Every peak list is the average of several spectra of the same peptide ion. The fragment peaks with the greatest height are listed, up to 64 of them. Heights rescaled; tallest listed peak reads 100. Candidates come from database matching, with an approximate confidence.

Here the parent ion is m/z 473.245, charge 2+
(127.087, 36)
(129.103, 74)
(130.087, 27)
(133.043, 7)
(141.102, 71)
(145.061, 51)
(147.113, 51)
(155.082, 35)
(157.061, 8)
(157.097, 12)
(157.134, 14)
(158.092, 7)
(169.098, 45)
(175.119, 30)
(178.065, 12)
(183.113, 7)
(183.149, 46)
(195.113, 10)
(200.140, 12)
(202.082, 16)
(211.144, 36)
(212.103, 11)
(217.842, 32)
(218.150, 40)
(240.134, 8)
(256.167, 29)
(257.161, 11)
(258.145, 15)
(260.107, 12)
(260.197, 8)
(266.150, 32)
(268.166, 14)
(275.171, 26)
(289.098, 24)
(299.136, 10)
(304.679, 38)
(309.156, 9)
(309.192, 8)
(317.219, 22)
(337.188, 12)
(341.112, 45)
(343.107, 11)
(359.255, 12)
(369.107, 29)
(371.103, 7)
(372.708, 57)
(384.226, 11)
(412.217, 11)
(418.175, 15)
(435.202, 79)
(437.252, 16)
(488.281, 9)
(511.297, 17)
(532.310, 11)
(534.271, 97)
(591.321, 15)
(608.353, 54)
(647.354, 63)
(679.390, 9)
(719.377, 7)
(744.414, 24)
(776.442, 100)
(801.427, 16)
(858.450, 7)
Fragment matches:
147.113	y1 +K
275.171	y2 +Q
435.202	y3 +C(cam)
534.271	y4 +V
647.354	y5 +L
744.414	y6 +P
372.708	y6^2+
801.427	y7 +G
858.450	y8 +G
145.061	b2 +SG
202.082	b3 +G
299.136	b4 +P
412.217	b5 +L
129.103	y1-H2O
130.087	y1-NH3
257.161	y2-H2O
258.145	y2-NH3
418.175	y3-NH3
384.226	a5
212.103	int(GGP)
268.166	int(GPL)
133.043	immonium C(cam)
Best hit: SGGPLVC(cam)QK, firm, 99%
Modified residues: carbamidomethylation on C7 | Molecular formula: C39H68N12O13S | Theoretical neutral mass: 944.4750 Da | Intensity explained: 41% | Backbone bonds with an ion: 8 of 8

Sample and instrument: This one is from Escherichia coli. Fragmentation technique: HCD.